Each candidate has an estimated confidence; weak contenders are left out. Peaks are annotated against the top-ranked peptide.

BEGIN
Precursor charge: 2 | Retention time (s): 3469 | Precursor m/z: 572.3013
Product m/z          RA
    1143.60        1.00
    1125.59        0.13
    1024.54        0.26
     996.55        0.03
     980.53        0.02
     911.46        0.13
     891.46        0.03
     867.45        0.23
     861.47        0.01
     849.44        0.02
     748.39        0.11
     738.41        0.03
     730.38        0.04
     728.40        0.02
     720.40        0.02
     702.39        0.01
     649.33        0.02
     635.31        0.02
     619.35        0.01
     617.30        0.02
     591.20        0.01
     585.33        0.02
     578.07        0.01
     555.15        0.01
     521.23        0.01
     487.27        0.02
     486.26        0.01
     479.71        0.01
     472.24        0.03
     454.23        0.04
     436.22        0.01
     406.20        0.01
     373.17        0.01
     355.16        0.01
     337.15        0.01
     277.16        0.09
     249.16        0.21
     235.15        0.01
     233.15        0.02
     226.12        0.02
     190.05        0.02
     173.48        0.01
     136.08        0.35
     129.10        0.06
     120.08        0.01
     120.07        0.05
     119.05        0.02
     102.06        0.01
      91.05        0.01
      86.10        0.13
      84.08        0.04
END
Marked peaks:
120.07  y1 +T
233.15  y2 +L
738.41  y6
867.45  y7 +E
980.53  y8 +L
277.16  b2 +YL
406.20  b3 +E
521.23  b4 +D
649.33  b5 +K
748.39  b6 +V
911.46  b7 +Y
1024.54  b8 +L
102.06  y1-H2O
720.40  y6-H2O
849.44  y7-H2O
730.38  b6-H2O
249.16  a2
996.55  a8
1143.60  prec
355.16  EDK-H2O internal
373.17  EDK internal
472.24  EDKV internal
486.26  LEDK internal
84.08  immonium K-NH3
86.10  immonium L/I
136.08  immonium Y
Proposed sequence: YLEDKVYLT
ID confidence: high
Mods: none | Monoisotopic mass: 1142.5859 Da | Precursor error: +1.8 ppm | Intensity explained: 84% | Neutral mass: 1142.588 Da

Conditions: Source species: Homo sapiens. Sample details: run type: fraction series; strain: SK-N-MC expressing HLA-A*02:01; material: cells; health: Ewing sarcoma; treatment: untreated; extract: HLA class I peptides (bb7.2 immunoprecipitation); fraction: 9. The analysis was done without digesting the sample with a protease. Measurements were performed with Orbitrap Fusion as the instrument.